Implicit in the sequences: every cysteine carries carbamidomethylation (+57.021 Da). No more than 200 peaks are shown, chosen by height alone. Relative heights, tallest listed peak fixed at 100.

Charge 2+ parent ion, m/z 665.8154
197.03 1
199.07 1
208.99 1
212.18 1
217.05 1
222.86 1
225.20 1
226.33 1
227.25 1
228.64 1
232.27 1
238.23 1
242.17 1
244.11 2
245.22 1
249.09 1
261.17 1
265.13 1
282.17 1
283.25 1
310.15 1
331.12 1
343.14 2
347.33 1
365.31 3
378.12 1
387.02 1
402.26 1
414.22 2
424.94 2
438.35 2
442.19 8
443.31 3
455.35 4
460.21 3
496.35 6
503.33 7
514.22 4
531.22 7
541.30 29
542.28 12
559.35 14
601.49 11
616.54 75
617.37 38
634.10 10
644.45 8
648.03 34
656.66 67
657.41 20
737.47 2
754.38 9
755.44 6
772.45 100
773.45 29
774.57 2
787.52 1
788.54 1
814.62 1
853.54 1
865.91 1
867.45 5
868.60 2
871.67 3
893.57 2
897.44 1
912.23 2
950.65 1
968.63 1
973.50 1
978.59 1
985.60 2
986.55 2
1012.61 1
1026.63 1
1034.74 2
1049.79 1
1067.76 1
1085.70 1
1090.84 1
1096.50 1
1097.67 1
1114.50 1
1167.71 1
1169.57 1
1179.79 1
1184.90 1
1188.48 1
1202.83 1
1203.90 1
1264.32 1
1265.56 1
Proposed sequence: ESENVPGDGKGNK (confident, 99%)
Mods: none | Calculated monoisotopic mass: 1329.6161 Da | Precursor mass error: +0.1 ppm | Intensity explained: 52% | Cleavages seen: 5 of 12 | From protein: E3 ubiquitin-protein ligase RBBP6 (Rbbp6, P97868) | Location: 921-933 | Protein's organism: Mus musculus | Order not shown by the fragments: S2-E3, P6-D8, G9-K13
Assigned peaks: 244.11 y2-NH3+, 442.19 b4-H2O+, 460.21 b4+, 503.33 y5+, 531.22 a5+, 541.30 b5-H2O+, 559.35 b5+, 601.49 y12++, 656.66 parent-H2O++, 754.38 y8-H2O+, 772.45 y8+, 773.45 y8+ isotope, 867.45 b9-H2O+, 868.60 b9-H2O+ isotope, 871.67 y9+, 985.60 y10+, 986.55 y10+ isotope

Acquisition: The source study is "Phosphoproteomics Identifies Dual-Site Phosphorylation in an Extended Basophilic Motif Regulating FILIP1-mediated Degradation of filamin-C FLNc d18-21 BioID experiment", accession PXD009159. Organism(s): Mus musculus. Sample details: strain: C2; material: myotubes; treatment: electrical pulse stimulation 4 h; time: differentiation day 4; extract: streptavidin pull-down of biotinylated proteins; mixed conditions: BirA* control, BirA*-FLNc d18-21 with biotin, BirA*-FLNc d18-21 without biotin. The digest was prepared with trypsin. MS instrument: LTQ Orbitrap Elite. Fragment masses are of low resolution, good to about 0.5 m/z.